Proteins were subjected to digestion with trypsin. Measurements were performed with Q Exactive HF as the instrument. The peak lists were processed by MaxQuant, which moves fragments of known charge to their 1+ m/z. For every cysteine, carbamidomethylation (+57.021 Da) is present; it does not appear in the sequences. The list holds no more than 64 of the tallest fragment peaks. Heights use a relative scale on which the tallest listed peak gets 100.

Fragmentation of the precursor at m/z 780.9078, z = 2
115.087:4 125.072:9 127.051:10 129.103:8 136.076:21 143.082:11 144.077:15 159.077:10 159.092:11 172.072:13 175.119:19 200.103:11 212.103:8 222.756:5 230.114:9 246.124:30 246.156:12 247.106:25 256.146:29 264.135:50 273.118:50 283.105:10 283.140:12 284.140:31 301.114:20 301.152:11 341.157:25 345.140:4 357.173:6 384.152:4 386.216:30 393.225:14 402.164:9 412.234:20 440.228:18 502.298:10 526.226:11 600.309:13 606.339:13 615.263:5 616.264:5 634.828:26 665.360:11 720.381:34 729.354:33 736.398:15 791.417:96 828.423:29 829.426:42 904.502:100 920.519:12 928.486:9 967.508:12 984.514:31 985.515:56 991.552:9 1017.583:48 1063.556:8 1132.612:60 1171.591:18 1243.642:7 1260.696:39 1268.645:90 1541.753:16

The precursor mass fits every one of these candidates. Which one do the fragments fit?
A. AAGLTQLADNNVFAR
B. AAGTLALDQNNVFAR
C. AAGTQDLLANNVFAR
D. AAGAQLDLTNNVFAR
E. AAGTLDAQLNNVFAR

Result: C, AAGTQDLLANNVFAR. The number of matched b and y ions is 7 for A, 8 for B, 12 for C, 7 for D and 9 for E.

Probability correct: 99%
Fragment annotation:
ion	m/z
y1	175.119
y2	246.156
y3	393.225
y5	606.339
y6	720.381
y7	791.417
y8	904.502
y9	1017.583
y10	1132.612
b2	143.082
b3	200.103
b4	301.152
y11-NH3	1243.642
b2-H2O	125.072
b4-H2O	283.140
b6-H2O	526.226
a2	115.087
AGT-H2O internal	212.103
AGT internal	230.114
TQD internal	345.140
GTQD internal	402.164